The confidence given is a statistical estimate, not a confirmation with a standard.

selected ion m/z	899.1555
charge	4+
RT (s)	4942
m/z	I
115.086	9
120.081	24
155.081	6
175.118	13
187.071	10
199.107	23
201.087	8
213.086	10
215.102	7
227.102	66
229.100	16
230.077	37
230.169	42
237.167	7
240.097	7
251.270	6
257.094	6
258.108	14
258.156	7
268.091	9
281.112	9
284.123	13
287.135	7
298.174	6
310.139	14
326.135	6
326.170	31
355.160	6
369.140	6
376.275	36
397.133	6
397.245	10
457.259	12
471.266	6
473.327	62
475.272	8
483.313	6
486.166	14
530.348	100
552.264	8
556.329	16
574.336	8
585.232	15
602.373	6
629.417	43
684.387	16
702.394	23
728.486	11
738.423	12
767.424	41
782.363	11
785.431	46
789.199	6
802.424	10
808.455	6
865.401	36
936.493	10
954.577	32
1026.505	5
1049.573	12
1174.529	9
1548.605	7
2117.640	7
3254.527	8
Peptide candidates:
1. [+229.1629]-TGSVQT[+79.9663]PPDLES[+79.9663]S[+79.9663]EEVDAAEGAPEVVGPK[+229.1629], probability 60%
2. [+229.1629]-TGS[+79.9663]VQT[+79.9663]PPDLES[+79.9663]SEEVDAAEGAPEVVGPK[+229.1629], probability 5%
3. [+229.1629]-TGS[+79.9663]VQT[+79.9663]PPDLESS[+79.9663]EEVDAAEGAPEVVGPK[+229.1629], probability 5%
The peaks do not settle the modification site.
Peak labels (best match): [(155.081, "internal GP"), (187.071, "internal DA"), (199.107, "internal PE-CO"), (201.087, "internal AE"), (213.086, "internal PD"), (215.102, "internal VD"), (227.102, "internal PE"), (230.169, "whole tag"), (237.167, "y(2)++"), (258.108, "internal DAA"), (310.139, "internal PPD"), (326.170, "internal PDL"), (355.160, "internal EGAP"), (376.275, "y(1)"), (457.259, "b(3)-H2O"), (473.327, "y(2)"), (475.272, "b(3)"), (530.348, "y(3)"), (552.264, "internal PPDLE"), (556.329, "b(4)-H2O"), (574.336, "b(4)"), (629.417, "y(4)"), (684.387, "b(5)-H2O"), (702.394, "b(5)"), (728.486, "y(5)"), (785.431, "b(6)-H3PO4"), (865.401, "b(6)-H2O"), (954.577, "y(7)"), (1174.529, "b(9)-H2O")]

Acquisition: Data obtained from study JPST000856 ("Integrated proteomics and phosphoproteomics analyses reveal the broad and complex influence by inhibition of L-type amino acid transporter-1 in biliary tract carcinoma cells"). The sample originates from Homo sapiens. The proteins underwent trypsin digestion. Spectrometer: Q Exactive.